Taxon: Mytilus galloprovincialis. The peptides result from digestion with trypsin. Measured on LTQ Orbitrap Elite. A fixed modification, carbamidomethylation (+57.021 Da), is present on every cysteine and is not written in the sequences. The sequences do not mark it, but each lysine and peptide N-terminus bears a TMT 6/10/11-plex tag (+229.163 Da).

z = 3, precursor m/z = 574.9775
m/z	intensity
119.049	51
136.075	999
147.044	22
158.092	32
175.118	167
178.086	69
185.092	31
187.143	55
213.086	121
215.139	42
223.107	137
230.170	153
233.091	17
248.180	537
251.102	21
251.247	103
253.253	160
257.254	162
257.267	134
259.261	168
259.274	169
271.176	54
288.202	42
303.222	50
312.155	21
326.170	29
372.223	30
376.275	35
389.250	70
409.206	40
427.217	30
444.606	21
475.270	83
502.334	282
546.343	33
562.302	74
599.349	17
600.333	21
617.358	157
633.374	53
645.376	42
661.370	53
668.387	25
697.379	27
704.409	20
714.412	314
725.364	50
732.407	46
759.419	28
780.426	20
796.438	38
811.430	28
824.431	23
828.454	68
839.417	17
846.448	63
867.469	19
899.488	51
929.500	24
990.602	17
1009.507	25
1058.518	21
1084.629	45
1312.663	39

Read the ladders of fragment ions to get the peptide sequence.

Neutral mass 1721.911 Da (precursor m/z 574.9775, 3+).

The y-ion series, read from the C-terminus, with a start of 19.018 (water plus a proton):
y1 175.118: +156.100 = R
y2 288.202: +113.084 = L/I
y3 389.250: +101.048 = T
y4 502.334: +113.084 = L/I
y5 617.358: +115.024 = D
y6 714.412: +97.054 = P
y7 828.454: +114.042 = N
y8 899.488: +71.034 = A
From the last y ion to the intact peptide (MH+): 823.43 = a gap, not read here

b ladder as read from the N-terminus, with a proton (1.007) as the base:
b? 725.364: +724.357 = a gap, not read here
b? 824.431: +99.067 = V
b? 1009.507: +185.076 = possibly A + N, or G + Q

Together the steps give [724.357]VANPDLTLR, with each open stretch written as its mass. L stands for leucine or isoleucine, which have the same mass.

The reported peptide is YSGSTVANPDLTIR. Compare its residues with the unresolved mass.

724.357 = (+229.16)-YSGST (calculated 724.359)
Its calculated mass is 1721.915 Da, and the precursor gives 1721.911.

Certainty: 0.99
Annotation: [(136.075, "imm Y"), (714.412, "y6"), (502.334, "y4"), (175.118, "y1"), (617.358, "y5"), (230.170, "tag ion"), (213.086, "int PD"), (389.250, "y3"), (828.454, "y7"), (187.143, "int LT-CO"), (271.176, "y2-NH3"), (899.488, "y8"), (725.364, "b5"), (288.202, "y2"), (215.139, "int LT"), (796.438, "a6"), (158.092, "y1-NH3"), (185.092, "int PD-CO"), (372.223, "y3-NH3"), (427.217, "int PDLT"), (326.170, "int PDL"), (811.430, "y7-NH3"), (697.379, "y6-NH3"), (1009.507, "b8"), (824.431, "b6"), (600.333, "y5-NH3"), (599.349, "y5-H2O")]